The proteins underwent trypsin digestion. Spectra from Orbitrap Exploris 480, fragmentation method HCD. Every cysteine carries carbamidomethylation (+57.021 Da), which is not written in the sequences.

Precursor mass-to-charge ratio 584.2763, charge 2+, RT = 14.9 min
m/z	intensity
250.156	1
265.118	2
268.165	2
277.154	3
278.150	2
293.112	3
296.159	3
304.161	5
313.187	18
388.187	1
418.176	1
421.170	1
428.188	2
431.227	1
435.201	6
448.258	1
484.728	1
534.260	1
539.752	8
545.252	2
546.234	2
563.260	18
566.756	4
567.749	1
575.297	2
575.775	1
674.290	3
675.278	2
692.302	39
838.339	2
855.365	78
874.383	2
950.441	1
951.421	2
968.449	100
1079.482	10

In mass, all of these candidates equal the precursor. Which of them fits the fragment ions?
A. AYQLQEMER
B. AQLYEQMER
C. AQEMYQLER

Option B: AQLYEQMER. Looking at matched b and y ions, we get 3 for A, 9 for B and 3 for C.

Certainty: near certain, 99%
Labelled peaks:
304.161 → y2 +ER
435.201 → y3 +M
563.260 → y4 +Q
692.302 → y5 +E
855.365 → y6 +Y
428.188 → y6²⁺
968.449 → y7 +L
484.728 → y7²⁺
313.187 → b3 +AQL
418.176 → y3-NH3
545.252 → y4-H2O
546.234 → y4-NH3
674.290 → y5-H2O
675.278 → y5-NH3
838.339 → y6-NH3
950.441 → y7-H2O
951.421 → y7-NH3
1079.482 → y8-NH3
539.752 → y8-H2O²⁺
296.159 → b3-NH3
265.118 → int(YE-CO)
277.154 → int(LY)
293.112 → int(YE)
421.170 → int(YEQ)